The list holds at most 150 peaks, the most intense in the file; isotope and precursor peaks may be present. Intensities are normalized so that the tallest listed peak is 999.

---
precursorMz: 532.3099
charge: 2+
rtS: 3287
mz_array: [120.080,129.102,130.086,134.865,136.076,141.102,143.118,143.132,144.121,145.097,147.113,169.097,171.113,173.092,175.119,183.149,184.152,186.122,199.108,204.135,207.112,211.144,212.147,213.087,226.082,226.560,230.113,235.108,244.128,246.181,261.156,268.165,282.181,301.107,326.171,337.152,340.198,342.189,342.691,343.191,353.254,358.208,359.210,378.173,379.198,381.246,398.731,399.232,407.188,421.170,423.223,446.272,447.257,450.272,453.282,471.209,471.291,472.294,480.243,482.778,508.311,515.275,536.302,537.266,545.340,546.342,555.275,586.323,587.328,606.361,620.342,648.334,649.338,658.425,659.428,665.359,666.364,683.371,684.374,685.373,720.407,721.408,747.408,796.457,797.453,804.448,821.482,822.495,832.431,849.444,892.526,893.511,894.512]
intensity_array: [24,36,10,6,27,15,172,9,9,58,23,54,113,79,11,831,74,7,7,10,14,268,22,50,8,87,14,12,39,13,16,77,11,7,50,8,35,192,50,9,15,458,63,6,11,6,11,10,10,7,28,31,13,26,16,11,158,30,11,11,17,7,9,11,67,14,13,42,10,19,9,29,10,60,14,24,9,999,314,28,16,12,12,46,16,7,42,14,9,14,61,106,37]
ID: VAPIPDLPGGK
Reliability: 99%
Mods: none
Elemental formula: C49H82N12O14
Calculated monoisotopic mass: 1062.6073 Da
Error: -2.0 ppm
Matched intensity: 83%
Measured neutral mass: 1062.605 Da
Peptide ends: one end was not made by the enzyme
Stretches of unproven order: none
Fragment assignments:
- y7, 683.371
- int(PI-CO), 183.149
- y4, 358.208
- y7 iso1, 684.374
- int(PI), 211.144
- y7²⁺, 342.189
- a2, 143.118
- y5, 471.291
- b2, 171.113
- y9, 893.511
- b3, 268.165
- int(PI-CO) iso1, 184.152
- y4 iso1, 359.210
- int(AP), 169.097
- y7²⁺ iso1, 342.691
- int(IPD), 326.171
- int(PD), 213.087
- y8, 796.457
- y6, 586.323
- y3-NH3, 244.128
- y9 iso1, 894.512
- y1-H2O, 129.102
- y4-H2O, 340.198
- y5 iso1, 472.294
- y7 iso2, 685.373
- int(PIPD), 423.223
- y7-H2O, 665.359
- y1, 147.113
- int(PI) iso1, 212.147
- y8 iso1, 797.453
- y3, 261.156
- a4, 353.254
- int(AP-CO), 141.102
- y9²⁺, 447.257
- int(PDLPG), 480.243
- y8²⁺, 398.731
- int(PDLPGG), 537.266
- int(API), 282.181
- y10²⁺, 482.778
- y8²⁺ iso1, 399.232
- y6 iso1, 587.328
- y2, 204.135
- y1-NH3, 130.086
- y7²⁺ iso2, 343.191
- y7-H2O iso1, 666.364
- a2 iso1, 144.121
- y2-H2O, 186.122
- b4, 381.246

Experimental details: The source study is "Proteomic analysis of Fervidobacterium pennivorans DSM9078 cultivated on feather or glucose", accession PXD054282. The sample derives from Fervidobacterium pennivorans DSM 9078. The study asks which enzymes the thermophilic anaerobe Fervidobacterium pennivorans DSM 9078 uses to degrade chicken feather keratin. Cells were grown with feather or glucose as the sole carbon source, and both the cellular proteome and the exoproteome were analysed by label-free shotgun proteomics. Conditions of this sample: strain: DSM 9078; genome: CP003260. The protease here was trypsin. Measured on Orbitrap Exploris 480.